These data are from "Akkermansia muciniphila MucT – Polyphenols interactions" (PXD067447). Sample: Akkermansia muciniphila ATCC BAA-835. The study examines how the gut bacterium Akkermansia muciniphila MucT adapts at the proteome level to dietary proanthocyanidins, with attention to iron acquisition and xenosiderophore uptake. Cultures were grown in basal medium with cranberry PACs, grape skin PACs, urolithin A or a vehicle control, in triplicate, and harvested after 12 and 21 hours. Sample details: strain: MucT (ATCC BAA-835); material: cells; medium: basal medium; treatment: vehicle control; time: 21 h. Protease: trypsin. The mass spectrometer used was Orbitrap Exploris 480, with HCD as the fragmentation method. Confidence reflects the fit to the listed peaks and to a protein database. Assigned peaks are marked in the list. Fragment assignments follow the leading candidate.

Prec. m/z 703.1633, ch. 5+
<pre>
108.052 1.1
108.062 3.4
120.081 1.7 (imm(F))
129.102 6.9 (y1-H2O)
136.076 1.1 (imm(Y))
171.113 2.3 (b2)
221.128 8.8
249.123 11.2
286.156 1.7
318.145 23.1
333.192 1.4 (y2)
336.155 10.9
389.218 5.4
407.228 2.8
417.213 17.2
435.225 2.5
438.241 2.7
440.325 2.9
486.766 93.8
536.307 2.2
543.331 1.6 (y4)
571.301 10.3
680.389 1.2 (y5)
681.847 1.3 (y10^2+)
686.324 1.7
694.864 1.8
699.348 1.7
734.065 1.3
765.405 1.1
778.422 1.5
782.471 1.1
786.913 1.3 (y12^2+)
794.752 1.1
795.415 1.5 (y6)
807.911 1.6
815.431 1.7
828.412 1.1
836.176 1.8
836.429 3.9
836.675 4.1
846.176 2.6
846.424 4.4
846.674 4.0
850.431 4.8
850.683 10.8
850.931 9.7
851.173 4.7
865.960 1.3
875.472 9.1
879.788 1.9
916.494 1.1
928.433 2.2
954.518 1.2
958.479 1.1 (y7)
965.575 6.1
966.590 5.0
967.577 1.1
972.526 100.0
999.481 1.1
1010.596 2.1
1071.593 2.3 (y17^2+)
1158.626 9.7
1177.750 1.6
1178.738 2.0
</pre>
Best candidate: LGNGNYHEWIEGKEKLAPIFEKYDHPLWK, 90%
Calculated monoisotopic mass: 3510.7725 Da
Bond coverage: 9 of 28
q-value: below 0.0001
Source protein: Glycosyl hydrolase family 109 protein 1 (Amuc_0017, B2UL75)
Protein's organism: Akkermansia muciniphila
Probably mixed in: TFSVPPGFQSALR, 2+, precursor 703.88. Ions: b2 249.123, b3 336.155, b4 435.225, y7 778.422, y8 875.472, y9 972.526, y11 1158.626